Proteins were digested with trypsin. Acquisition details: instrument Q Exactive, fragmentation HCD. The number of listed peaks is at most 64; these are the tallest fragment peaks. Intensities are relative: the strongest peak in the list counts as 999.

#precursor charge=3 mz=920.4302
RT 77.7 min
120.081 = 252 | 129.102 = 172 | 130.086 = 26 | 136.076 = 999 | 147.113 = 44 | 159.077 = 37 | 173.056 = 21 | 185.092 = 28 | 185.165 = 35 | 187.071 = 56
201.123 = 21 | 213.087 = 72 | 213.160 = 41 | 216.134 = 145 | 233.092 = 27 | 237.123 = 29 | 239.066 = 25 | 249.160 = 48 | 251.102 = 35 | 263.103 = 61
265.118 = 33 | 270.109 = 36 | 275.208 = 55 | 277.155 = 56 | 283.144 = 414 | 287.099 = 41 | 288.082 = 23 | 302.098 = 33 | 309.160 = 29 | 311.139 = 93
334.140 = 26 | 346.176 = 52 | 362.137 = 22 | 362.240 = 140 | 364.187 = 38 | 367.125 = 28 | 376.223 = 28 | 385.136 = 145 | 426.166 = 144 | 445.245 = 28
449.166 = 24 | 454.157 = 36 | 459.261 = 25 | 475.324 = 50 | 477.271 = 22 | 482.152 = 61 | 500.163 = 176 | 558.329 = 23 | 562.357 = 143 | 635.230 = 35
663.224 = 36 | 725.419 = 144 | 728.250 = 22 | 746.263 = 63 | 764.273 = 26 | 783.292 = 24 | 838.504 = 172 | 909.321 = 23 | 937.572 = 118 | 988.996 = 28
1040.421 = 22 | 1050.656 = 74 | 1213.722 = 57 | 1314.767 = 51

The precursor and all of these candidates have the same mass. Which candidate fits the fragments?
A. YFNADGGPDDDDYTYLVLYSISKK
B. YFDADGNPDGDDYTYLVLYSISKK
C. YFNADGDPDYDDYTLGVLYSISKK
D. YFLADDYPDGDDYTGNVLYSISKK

B

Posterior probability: 99%
Peak identities: Imm-F = 120.081, y1-H2O = 129.102, y1-NH3 = 130.086, Imm-Y = 136.076, y1 = 147.113, internal DA-CO = 159.077, internal DG = 173.056, internal PD-CO = 185.092, internal LV-CO = 185.165, internal DA = 187.071, internal SI = 201.123, internal PD = 213.087, internal LV = 213.160, internal SK = 216.134, internal YS-H2O = 233.092, internal YT-CO = 237.123, internal YL-CO = 249.160, internal YS = 251.102, internal FD = 263.103, internal YT = 265.118, internal PDG = 270.109, y2 = 275.208, internal YL = 277.155, a2 = 283.144, internal DGN = 287.099, internal DGD = 288.082, internal DAD = 302.098, b2 = 311.139, internal FDA = 334.140, internal LYS-H2O = 346.176, y3 = 362.240, internal LYS = 364.187, internal YLV = 376.223, internal PDGD = 385.136, b3 = 426.166, internal FDAD = 449.166, y4 = 475.324, internal TYLV = 477.271, internal PDGDD = 500.163, y5 = 562.357, internal PDGDDY = 663.224, y6 = 725.419, b7 = 783.292, y7 = 838.504, y8 = 937.572, y17 2+ = 988.996, y9 = 1050.656, y10 = 1213.722, y11 = 1314.767